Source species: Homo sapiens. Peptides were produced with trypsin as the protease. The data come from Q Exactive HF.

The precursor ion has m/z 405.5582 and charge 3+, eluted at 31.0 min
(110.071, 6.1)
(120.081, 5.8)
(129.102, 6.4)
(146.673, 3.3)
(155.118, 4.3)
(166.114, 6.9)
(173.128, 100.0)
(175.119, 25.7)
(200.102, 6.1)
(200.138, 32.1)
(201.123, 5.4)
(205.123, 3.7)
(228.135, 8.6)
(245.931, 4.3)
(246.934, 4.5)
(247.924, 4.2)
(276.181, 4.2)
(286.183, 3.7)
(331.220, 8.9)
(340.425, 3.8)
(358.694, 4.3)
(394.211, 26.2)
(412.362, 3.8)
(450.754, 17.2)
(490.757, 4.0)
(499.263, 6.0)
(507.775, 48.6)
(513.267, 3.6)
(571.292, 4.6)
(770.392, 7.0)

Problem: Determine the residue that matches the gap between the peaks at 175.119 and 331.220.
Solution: The residue matching the gap of 156.101 is arginine (R), residue mass 156.101.

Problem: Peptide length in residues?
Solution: Length: 11 residues.

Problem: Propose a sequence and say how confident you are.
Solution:
#1 SLNIAQAADRR (confidence 99%)

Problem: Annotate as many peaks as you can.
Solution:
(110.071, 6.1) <?>
(120.081, 5.8) <?>
(129.102, 6.4) <?>
(146.673, 3.3) <?>
(155.118, 4.3) <?>
(166.114, 6.9) <y2²⁺>
(173.128, 100.0) <a2>
(175.119, 25.7) <y1>
(200.102, 6.1) <AQ internal>
(200.138, 32.1) <LN-CO internal>
(201.123, 5.4) <b2>
(205.123, 3.7) <?>
(228.135, 8.6) <LN internal>
(245.931, 4.3) <?>
(246.934, 4.5) <?>
(247.924, 4.2) <?>
(276.181, 4.2) <?>
(286.183, 3.7) <?>
(331.220, 8.9) <y2>
(340.425, 3.8) <?>
(358.694, 4.3) <y6²⁺>
(394.211, 26.2) <y7²⁺>
(412.362, 3.8) <?>
(450.754, 17.2) <y8²⁺>
(490.757, 4.0) <?>
(499.263, 6.0) <y9-NH3²⁺>
(507.775, 48.6) <y9²⁺>
(513.267, 3.6) <?>
(571.292, 4.6) <y5-NH3>
(770.392, 7.0) <y7-NH3>

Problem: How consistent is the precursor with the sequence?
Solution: Referenced to the computed m/z of 405.5582, the error is 0.0 ppm.

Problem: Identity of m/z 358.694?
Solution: The peak at m/z 358.694 is assigned to y6²⁺, which represents the last 6 residues (QAADRR), charge 2+.

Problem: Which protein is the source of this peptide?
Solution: Unconventional myosin-VIIb (MYO7B, Q6PIF6), residues 385 to 395.

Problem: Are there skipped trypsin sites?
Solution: Yes: after R10 (1 in all).